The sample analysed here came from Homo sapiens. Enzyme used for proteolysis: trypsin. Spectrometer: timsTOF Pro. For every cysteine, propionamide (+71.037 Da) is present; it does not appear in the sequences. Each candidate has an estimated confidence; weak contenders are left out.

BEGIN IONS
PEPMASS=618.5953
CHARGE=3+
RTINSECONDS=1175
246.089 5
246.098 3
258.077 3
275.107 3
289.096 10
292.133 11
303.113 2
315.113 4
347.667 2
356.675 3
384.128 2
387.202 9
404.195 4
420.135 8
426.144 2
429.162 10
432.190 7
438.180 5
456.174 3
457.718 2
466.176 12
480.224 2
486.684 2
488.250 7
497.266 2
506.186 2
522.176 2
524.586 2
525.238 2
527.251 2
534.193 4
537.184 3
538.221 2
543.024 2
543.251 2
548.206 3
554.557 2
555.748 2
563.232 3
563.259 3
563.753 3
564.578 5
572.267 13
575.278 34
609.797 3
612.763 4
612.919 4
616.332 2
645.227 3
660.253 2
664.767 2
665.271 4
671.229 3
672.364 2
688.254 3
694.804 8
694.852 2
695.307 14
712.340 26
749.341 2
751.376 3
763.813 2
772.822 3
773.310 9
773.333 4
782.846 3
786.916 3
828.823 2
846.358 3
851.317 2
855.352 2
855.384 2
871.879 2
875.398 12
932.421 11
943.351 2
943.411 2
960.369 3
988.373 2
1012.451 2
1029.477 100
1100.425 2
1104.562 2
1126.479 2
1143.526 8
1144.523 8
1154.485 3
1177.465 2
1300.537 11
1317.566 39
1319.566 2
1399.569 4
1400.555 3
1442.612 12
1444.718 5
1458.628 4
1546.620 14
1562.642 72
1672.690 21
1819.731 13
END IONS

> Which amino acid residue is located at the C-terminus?
Arginine, i.e. R.

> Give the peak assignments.
387.202 is y3, 488.250 is y4, 575.278 is y5, 712.340 is y6, 356.675 is y6(2+), 875.398 is y7, 932.421 is y8, 1029.477 is y9, 1143.526 is y10, 572.267 is y10(2+), 1317.566 is y11, 694.804 is y12(2+), 1562.642 is y13, 292.133 is b2, 466.176 is b3, 695.307 is y6-NH3, 347.667 is y6-H2O(2+), 457.718 is y8-H2O(2+), 1012.451 is y9-NH3, 1126.479 is y10-NH3, 563.259 is y10-H2O(2+), 563.753 is y10-NH3(2+), 1300.537 is y11-NH3, 772.822 is y13-H2O(2+), 773.310 is y13-NH3(2+), 1672.690 is y14-H2O, 275.107 is b2-NH3, 1546.620 is b13-H2O, 438.180 is a3, 612.919 is parent-NH3(3+), 289.096 is internal-CN, 303.113 is internal-QC, 420.135 is internal-CAC, 432.190 is internal-NPGY, 1144.523 is y10 13C

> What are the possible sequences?
YQCACNPGYHSTPDR
Match probability: 99%

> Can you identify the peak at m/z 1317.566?
m/z 1317.566 is assigned as y11, that is, the last 11 residues (CNPGYHSTPDR), charge 1+.

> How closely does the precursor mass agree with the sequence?
The calculated m/z comes out at 618.5946, for an error of +1.1 ppm.

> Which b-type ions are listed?
b2 and b3.

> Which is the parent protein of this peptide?
Fibrillin-1 (FBN1, P35555), residues 1178 to 1192.